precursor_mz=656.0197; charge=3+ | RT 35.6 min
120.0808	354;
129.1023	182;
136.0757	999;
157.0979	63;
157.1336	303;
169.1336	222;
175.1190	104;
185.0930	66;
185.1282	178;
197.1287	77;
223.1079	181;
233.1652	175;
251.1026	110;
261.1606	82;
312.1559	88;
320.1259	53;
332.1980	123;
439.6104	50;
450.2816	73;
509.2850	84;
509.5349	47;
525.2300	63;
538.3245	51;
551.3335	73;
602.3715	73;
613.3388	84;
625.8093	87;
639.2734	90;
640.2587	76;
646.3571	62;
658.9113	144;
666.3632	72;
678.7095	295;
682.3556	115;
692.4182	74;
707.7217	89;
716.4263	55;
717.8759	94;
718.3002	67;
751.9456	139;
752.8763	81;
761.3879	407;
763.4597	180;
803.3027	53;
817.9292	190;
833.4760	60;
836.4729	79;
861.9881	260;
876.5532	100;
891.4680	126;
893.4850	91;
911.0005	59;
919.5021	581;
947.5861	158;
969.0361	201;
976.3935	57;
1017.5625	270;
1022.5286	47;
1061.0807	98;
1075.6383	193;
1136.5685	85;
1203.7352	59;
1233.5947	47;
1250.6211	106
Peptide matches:
  ALFISALNNENLDTFRK, very high
Mods: none | Formula: C88H140N24O27 | Monoisotopic mass: 1965.0320 Da | Bonds covered: 12 of 16 | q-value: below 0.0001 | Species: Cellulophaga lytica | Observed mass: 1965.037 Da | Residues whose order the peaks leave open: A1-L2, N11-L12, F15-K17
Peak labels:
761.3879 y(13)^2
120.0808 immonium F
157.1336 a(2)
817.9292 y(14)^2
129.1023 y(1)-H2O
185.1282 b(2)
891.4680 y(15)^2
332.1980 b(3)
682.3556 y(11)^2
1250.6211 y(10)
717.8759 y(12)^2
893.4850 y(7)
625.8093 y(10)^2
1136.5685 y(9)
752.8763 y(13)-NH3^2
450.2816 y(3)
551.3335 y(4)
666.3632 y(5)
716.4263 b(7)
1233.5947 y(10)-NH3
1022.5286 y(8)

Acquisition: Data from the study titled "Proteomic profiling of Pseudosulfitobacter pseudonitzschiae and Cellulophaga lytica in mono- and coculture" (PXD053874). Species listed for the study: Cellulophaga lytica and Pseudosulfitobacter pseudonitzschiae. Digestion enzyme: trypsin. Instrument: Orbitrap Exploris 480 (fragmentation by HCD).